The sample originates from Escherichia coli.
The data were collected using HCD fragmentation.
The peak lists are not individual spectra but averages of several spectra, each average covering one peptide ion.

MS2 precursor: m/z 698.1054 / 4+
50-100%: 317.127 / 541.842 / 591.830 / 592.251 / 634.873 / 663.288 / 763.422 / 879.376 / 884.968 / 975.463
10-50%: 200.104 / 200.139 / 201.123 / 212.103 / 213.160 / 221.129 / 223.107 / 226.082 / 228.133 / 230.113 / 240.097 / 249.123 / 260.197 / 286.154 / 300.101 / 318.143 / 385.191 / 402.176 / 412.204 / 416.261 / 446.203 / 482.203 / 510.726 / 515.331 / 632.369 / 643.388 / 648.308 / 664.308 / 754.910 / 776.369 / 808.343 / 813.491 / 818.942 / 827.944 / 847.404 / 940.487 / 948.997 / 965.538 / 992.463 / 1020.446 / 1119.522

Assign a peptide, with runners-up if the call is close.
QGMISFTQQNEQEADRIGIQVLQR (secure)

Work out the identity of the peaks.
QV-CO internal at 200.139, IS internal at 201.123, TQ-H2O internal at 212.103, VL internal at 213.160, FT-CO internal at 221.129, QV internal at 228.133, TQ internal at 230.113, FT internal at 249.123, y2-NH3 at 286.154, b3-NH3 at 300.101, b3 at 317.127, b4-H2O at 412.204, y3 at 416.261, y4 at 515.331, y9++ at 541.842, y11++ at 634.873, y5 at 643.388, b6 at 664.308, y13-NH3++ at 754.910, y13++ at 763.422, y7 at 813.491, y14-H2O++ at 818.942, y14++ at 827.944, y15++ at 884.968, y16-NH3++ at 940.487, y16++ at 948.997

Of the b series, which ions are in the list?
b3 and b6.

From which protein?
Beta-barrel assembly-enhancing protease (bepA, P66948), residues 191 to 214.